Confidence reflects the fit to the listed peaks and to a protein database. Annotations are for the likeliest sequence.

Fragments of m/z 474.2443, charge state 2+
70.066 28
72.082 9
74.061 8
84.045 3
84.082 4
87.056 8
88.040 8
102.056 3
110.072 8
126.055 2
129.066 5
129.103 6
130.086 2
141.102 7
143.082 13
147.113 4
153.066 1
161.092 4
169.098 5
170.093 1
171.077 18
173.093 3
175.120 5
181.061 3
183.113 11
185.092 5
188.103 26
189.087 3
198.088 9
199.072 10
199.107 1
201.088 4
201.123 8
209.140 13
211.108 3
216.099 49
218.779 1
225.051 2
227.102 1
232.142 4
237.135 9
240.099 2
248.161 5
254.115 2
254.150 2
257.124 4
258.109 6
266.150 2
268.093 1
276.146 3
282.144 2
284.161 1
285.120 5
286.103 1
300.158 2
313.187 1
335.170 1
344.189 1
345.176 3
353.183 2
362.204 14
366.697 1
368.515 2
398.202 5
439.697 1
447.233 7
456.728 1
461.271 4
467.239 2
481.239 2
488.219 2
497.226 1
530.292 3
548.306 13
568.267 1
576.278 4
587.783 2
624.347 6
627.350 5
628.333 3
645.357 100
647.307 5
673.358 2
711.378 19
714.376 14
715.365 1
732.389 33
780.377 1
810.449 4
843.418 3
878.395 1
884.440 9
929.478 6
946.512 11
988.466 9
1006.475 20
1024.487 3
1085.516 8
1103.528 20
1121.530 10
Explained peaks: 147.11: y1 +K, 248.16: y2 +T, 362.20: y3 +N, 461.27: y4 +V, 548.31: y5 +S, 645.36: y6 +P, 732.39: y7 +S, 366.70: y7 2+, 216.10: b2 +NT, 129.10: y1-H2O, 130.09: y1-NH3, 345.18: y3-NH3, 530.29: y5-H2O, 627.35: y6-H2O, 628.33: y6-NH3, 714.38: y7-H2O, 715.37: y7-NH3, 198.09: b2-H2O, 199.07: b2-NH3, 285.12: b3-H2O, 286.10: b3-NH3, 87.06: a1, 188.10: a2, 161.09: TS-CO internal, 171.08: TS-H2O internal, 185.09: SP internal, 189.09: TS internal, 266.15: PSV-H2O internal, 284.16: PSV internal, 398.20: PSVN internal, 70.07: P immonium, 72.08: V immonium, 74.06: T immonium, 84.08: K-NH3 immonium
Likeliest peptide: NTSPSVNTK 99%
Calculated mass: 946.4720 Da; Mass error: +2.2 ppm; Matched intensity: 56%; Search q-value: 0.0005; Source protein: Zinc finger protein 608 (ZNF608, Q9ULD9); Position in protein: 1400-1408; Measured neutral mass: 946.474 Da; Residues whose order the peaks leave open: N1-T2

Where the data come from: Organism of origin: Homo sapiens. The sample: extract: MHC class I immunoprecipitated peptides. These peptides were analyzed without prior protease digestion. These spectra were measured on orbitrap.